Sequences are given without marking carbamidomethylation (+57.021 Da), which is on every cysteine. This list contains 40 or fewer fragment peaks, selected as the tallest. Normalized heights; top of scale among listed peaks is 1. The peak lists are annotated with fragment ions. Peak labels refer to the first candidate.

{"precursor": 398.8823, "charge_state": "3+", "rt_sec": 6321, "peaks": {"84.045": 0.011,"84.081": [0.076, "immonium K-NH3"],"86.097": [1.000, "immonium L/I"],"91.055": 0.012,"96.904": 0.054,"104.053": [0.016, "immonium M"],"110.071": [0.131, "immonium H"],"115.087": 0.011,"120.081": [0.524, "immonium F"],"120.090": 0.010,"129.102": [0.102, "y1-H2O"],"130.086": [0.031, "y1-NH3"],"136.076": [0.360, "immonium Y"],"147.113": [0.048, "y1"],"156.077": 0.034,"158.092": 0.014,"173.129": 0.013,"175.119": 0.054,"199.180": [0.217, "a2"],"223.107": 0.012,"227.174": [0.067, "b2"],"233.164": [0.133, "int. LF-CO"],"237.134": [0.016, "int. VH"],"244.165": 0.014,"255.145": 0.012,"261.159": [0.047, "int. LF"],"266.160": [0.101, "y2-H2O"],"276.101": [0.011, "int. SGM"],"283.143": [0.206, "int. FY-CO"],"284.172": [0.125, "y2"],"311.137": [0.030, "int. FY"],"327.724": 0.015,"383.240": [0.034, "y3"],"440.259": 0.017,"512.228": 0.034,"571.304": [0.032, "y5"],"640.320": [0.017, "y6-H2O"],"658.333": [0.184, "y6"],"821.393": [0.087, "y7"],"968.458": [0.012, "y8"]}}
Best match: ILFYSGMVHK, 0.99
Modifications: none
Chemical formula: C57H87N13O13S
Monoisotopic mass: 1193.6267 Da
Mass error: -1.4 ppm
Backbone bonds with an ion: 7 of 9
Measured neutral mass: 1193.625 Da

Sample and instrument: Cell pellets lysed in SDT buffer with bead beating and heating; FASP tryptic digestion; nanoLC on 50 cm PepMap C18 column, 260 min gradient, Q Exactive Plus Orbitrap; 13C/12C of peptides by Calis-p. Recorded for this sample: organism: cyanobacterial consortium (Candidatus Phormidium alkaliphilum with heterotrophic bacteria); material: cell pellet; treatment: 13C-bicarbonate (2% 13C); setting: stirred photobioreactor, 16:8 h light:dark. The digesting enzyme was trypsin. Fragmentation was done with HCD.